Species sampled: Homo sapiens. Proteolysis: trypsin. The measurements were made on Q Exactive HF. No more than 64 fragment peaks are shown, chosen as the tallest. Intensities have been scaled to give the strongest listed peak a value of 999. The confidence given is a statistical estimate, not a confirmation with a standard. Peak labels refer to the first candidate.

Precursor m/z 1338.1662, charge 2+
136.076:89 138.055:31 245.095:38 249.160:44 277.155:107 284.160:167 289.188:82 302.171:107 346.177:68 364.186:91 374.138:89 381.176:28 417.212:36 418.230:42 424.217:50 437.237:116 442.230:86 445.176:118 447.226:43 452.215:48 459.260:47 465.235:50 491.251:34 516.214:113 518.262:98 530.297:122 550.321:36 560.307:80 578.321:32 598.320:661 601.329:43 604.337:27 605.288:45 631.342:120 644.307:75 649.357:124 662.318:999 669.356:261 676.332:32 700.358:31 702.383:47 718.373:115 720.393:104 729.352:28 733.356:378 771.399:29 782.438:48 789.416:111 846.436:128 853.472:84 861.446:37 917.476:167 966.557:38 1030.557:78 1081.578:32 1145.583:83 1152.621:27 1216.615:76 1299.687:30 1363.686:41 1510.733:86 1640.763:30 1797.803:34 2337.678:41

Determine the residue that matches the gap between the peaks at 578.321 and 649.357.
Taking the difference yields 71.036, in agreement with alanine (A), residue mass 71.037.

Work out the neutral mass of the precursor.
Result 2674.318 Da; calc: (m/z − 1.00728) × 2.

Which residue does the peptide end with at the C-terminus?
Lysine, i.e. K.

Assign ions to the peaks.
289.19 y3, 418.23 y4, 662.32 y6, 733.36 y7, 846.44 y8, 917.48 y9, 1030.56 y10, 1145.58 y11, 1216.62 y12, 1363.69 y13, 302.17 b3, 465.24 b4, 578.32 b5, 649.36 b6, 720.39 b7, 598.32 y6-CH4SO, 644.31 y6-H2O, 669.36 y7-CH4SO, 782.44 y8-CH4SO, 853.47 y9-CH4SO, 966.56 y10-CH4SO, 1152.62 y12-CH4SO, 1299.69 y13-CH4SO, 284.16 b3-H2O, 447.23 b4-H2O, 560.31 b5-H2O, 631.34 b6-H2O, 702.38 b7-H2O, 789.42 b8-H2O, 437.24 a4, 550.32 a5, 245.10 internal PM[Oxidation], 249.16 internal LY-CO, 277.16 internal LY, 346.18 internal SLY-H2O, 364.19 internal SLY, 374.14 internal PM[Oxidation]E, 445.18 internal APM[Oxidation]E, 516.21 internal PM[Oxidation]EAA, 136.08 Y immonium

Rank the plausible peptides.
TSLYLAASASAEFFADIALAPM[Oxidation]EAAK
Match confidence: 99%
Other contenders: -

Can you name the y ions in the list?
y3, y4, y6, y7, y8, y9, y10, y11, y12 and y13.

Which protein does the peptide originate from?
Solute carrier family 25 member 3 (SLC25A3, Q00325), residues 162 to 187.